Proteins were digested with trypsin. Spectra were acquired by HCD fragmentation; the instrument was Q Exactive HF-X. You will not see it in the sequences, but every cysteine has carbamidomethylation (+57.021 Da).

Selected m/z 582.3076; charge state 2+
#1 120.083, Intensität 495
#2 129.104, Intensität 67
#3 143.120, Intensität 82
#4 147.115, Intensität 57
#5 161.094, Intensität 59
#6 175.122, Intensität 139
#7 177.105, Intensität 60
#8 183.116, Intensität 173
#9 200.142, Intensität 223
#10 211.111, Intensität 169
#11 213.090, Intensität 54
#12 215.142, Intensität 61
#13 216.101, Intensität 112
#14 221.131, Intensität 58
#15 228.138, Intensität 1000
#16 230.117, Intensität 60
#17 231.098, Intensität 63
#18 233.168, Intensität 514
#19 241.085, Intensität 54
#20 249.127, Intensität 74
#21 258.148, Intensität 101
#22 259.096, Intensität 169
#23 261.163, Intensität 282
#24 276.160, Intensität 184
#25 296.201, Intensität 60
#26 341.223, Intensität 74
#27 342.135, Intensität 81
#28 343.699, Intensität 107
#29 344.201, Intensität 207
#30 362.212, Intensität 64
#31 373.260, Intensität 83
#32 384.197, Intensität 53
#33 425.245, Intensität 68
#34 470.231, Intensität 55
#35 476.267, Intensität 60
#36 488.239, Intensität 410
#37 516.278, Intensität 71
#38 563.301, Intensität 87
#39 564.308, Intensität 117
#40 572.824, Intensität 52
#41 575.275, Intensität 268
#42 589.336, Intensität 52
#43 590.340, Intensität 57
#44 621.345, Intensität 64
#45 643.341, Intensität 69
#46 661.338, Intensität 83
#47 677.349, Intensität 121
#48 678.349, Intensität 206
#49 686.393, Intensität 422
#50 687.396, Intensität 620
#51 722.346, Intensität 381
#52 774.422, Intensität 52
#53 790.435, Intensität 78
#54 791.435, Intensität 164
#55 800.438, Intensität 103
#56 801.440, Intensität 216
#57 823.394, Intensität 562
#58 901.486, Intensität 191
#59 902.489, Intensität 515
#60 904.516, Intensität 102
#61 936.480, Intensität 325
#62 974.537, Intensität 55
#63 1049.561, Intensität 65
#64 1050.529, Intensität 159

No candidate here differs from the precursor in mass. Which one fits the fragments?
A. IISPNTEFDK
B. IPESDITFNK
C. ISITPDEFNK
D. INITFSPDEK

Answer: D (INITFSPDEK).

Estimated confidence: 99%
What each peak is:
- 147.115: y1
- 276.160: y2
- 488.239: y4
- 575.275: y5
- 722.346: y6
- 823.394: y7
- 936.480: y8
- 1050.529: y9
- 228.138: b2
- 341.223: b3
- 129.104: y1-H2O
- 258.148: y2-H2O
- 470.231: y4-H2O
- 211.111: b2-NH3
- 425.245: b4-NH3
- 200.142: a2
- 213.090: int. PD
- 215.142: int. IT
- 221.131: int. TF-CO
- 249.127: int. TF
- 342.135: int. PDE
- 344.201: int. ITF-H2O
- 362.212: int. ITF
- 120.083: Imm-F